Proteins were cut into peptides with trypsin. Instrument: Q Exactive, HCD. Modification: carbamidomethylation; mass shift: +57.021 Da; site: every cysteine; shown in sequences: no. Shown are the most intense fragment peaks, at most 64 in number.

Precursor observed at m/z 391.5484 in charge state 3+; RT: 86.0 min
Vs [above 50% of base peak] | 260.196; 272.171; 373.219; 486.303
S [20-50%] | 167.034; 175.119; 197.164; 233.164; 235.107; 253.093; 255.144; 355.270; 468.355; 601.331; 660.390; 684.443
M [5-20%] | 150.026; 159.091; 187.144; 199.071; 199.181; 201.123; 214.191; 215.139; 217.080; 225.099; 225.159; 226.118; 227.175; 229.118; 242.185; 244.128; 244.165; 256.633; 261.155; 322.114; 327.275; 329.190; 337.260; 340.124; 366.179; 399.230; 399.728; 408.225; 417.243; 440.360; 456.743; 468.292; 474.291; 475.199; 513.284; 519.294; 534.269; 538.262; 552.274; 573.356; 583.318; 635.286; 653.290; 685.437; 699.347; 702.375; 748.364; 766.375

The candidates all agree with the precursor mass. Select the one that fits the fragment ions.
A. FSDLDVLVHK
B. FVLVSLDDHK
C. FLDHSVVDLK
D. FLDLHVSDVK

Candidate C, FLDHSVVDLK. Ion types: b and y; matched: 2 for A, 1 for B, 9 for C and 4 for D.

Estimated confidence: 99%
Peaks accounted for: y(2)+ (260.20), y(4)+ (474.29), y(5)+ (573.36), y(6)+ (660.39), y(7)++ (399.23), y(8)++ (456.74), y(9)++ (513.28), b(2)+ (261.16), b(6)+ (699.35), y(2)-H2O+ (242.19), a(2)+ (233.16)